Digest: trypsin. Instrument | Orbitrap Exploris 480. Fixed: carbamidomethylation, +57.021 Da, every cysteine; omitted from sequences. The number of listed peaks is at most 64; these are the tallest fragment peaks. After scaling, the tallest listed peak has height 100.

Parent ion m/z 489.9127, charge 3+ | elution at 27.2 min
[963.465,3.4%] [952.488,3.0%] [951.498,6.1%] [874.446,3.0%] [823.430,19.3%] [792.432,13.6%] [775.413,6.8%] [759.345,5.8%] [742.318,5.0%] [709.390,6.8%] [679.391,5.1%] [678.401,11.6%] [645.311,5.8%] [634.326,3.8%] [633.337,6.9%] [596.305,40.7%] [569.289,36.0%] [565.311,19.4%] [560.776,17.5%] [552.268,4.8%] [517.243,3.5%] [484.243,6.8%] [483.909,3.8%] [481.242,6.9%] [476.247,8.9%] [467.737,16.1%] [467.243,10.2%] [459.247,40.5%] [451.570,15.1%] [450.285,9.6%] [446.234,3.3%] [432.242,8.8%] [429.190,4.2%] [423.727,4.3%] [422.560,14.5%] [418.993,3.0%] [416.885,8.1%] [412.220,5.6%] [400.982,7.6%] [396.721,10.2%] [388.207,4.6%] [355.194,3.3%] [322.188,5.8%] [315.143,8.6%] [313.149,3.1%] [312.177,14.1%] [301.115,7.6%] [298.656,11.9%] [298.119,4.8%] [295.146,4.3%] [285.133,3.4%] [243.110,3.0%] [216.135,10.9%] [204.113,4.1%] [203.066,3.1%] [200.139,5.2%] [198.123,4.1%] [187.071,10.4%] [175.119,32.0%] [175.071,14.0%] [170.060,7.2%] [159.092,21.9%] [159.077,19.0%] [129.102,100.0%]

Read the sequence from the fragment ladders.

The precursor m/z of 489.9127 at charge 3+ translates to a neutral mass of 1466.716 Da.

The y ions, taken from the C-terminus, build up from water plus a proton (19.018):
y1 175.119: +156.101 = R
y2 312.177: +137.058 = H
y3 459.247: +147.070 = F
y4 596.305: +137.058 = H
y5 709.390: +113.085 = L/I
y6 823.430: +114.040 = N
y7 951.498: +128.068 = Q
How far from the last y ion to MH+? 516.23 = an unread stretch

Stepping through the b ions from the N-terminus, beginning from a proton (1.007):
b2 203.066: +202.059 = a gap consistent with A + M, or D + S
b4 517.243: +314.177 = a gap consistent with K + W
b6 759.345: +242.102 = a gap consistent with N + Q

These steps get as far as [202.059][314.177]QNLHFHR, leaving the gaps open. L = Leu or Ile.

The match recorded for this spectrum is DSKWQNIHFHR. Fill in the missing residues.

202.059 = DS (calculated 202.059)
314.177 = KW (calculated 314.174)
The peptide's calculated mass is 1466.717 Da.

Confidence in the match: 0.99
Labelled peaks: 175.119 is y1, 312.177 is y2, 459.247 is y3, 596.305 is y4, 298.656 is y4 2+, 709.390 is y5, 823.430 is y6, 412.220 is y6 2+, 951.498 is y7, 476.247 is y7 2+, 569.289 is y8 2+, 633.337 is y9 2+, 422.560 is y9 3+, 451.570 is y10 3+, 203.066 is b2, 517.243 is b4, 759.345 is b6, 467.737 is y7-NH3 2+, 560.776 is y8-NH3 2+, 313.149 is b3-H2O, 742.318 is b6-NH3, 175.071 is a2, 483.909 is prec-H2O 3+, 198.123 is internal SK-H2O, 216.135 is internal SK, 243.110 is internal QN, 285.133 is internal HF, 315.143 is internal WQ, 429.190 is internal WQN, 159.092 is imm. W
Likely co-fragmented peptide: DANLDKFR (2+), giving 187.071 is b2, 301.115 is b3, 322.188 is y2, 450.285 is y3, 565.311 is y4, 792.432 is y6